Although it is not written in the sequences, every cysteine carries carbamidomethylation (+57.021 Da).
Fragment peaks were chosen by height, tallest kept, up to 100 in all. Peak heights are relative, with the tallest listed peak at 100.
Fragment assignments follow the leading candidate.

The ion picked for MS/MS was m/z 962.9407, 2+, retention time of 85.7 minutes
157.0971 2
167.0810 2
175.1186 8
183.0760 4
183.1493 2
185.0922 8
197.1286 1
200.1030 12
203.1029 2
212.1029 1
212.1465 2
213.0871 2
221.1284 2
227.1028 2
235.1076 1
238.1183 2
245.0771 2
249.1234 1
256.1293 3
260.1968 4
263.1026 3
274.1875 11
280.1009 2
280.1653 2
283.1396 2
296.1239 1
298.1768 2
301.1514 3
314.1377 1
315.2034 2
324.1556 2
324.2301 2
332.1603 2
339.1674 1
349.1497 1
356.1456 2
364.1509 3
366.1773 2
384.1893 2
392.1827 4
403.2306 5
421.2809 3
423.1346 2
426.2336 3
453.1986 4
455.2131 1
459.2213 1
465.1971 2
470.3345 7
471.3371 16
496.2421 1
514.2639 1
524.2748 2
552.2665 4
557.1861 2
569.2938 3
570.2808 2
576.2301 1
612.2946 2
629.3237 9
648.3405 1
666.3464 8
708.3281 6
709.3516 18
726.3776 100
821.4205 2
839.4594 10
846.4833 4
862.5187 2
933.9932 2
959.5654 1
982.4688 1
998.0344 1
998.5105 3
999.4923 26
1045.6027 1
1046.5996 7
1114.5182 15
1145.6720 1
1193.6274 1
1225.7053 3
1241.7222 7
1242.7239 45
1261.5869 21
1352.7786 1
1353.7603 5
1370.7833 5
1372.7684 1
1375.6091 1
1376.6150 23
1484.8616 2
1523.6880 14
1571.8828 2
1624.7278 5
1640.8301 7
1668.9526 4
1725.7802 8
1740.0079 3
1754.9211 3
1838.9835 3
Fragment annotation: y1 = 175.1186, b2-NH3 = 183.0760, internal TT-H2O = 185.0922, b2 = 200.1030, internal TT = 203.1029, internal TF-CO = 221.1284, internal PE = 227.1028, internal FD-CO = 235.1076, internal TF = 249.1234, internal FD = 263.1026, y2 = 274.1875, b3-H2O = 283.1396, b3 = 301.1514, internal PPE = 324.1556, internal PEE = 356.1456, internal TFD = 364.1509, b4-H2O = 384.1893, y3 = 403.2306, internal FDC = 423.1346, internal PPEE = 453.1986, internal PEEV = 455.2131, internal TTFD = 465.1971, y4-H2O = 514.2639, internal PPEEV = 552.2665, y5-NH3 = 612.2946, y5 = 629.3237, y6-NH3 = 709.3516, y6 = 726.3776, y7 = 839.4594, y8-NH3 = 982.4688, y8 = 999.4923, y9 = 1114.5182, y10 = 1261.5869, b12-H2O = 1375.6091, y11 = 1376.6150, y12 = 1523.6880, y13 = 1624.7278, y14 = 1725.7802
Hits:
- AQTTFDFDCLPPEEVR (confidence 99%)
PTMs: only the fixed ones | Calculated monoisotopic mass: 1923.8673 Da | Precursor mass error: -0.2 ppm | Explained intensity: 61% | Bonds covered: 13 of 15 | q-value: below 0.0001 | From protein: Uncharacterized protein (g.35891, A0A1B6GHL9) | Location: 6-21 | Neutral mass: 1923.867 Da

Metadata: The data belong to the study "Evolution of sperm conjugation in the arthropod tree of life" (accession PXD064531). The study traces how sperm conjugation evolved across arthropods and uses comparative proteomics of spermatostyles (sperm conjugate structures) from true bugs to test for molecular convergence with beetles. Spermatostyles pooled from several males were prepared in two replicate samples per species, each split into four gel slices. Experimental condition: organism: Cuerna striata; material: spermatostyles (pooled from several males); extract: SDS-PAGE gel slice, in-gel tryptic digest; fraction: gel slice 2. Peptides were produced with trypsin as the protease. The instrument used was Orbitrap Fusion Lumos.